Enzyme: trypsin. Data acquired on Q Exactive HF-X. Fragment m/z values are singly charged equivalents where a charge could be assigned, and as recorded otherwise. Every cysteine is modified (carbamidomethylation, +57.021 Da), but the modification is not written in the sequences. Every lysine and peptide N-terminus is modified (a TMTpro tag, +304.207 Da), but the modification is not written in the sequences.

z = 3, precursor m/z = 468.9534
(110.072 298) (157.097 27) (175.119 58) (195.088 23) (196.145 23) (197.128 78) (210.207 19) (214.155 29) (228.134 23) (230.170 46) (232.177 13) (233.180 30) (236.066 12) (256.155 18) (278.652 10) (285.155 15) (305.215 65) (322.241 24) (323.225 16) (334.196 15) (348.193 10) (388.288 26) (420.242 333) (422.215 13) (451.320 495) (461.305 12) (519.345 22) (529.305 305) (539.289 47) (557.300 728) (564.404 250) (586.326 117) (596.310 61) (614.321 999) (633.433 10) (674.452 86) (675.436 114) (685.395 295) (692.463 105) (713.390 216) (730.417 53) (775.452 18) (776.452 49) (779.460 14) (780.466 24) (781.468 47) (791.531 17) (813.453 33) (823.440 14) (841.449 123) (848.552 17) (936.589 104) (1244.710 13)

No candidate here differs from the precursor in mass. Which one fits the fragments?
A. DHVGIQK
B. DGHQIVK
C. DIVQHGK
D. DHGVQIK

DHGVQIK (D). Tally of matched b and y ions: 6 for A, 4 for B, 2 for C and 10 for D.

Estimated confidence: 99%
Ion assignments:
y1+	451.320
y2+	564.404
y3+	692.463
y4+	791.531
y5+	848.552
b1+	420.242
b2+	557.300
b3+	614.321
b4+	713.390
b5+	841.449
y3-H2O+	674.452
y3-NH3+	675.436
b2-H2O+	539.289
b3-H2O+	596.310
b4-H2O++	348.193
b5-H2O+	823.440
a2+	529.305
a3+	586.326
a4+	685.395
a5+	813.453
internal GV	157.097
internal HG	195.088
internal VQ	228.134
internal GVQ	285.155
internal HGVQ	422.215
immonium H	110.072
intact tag	305.215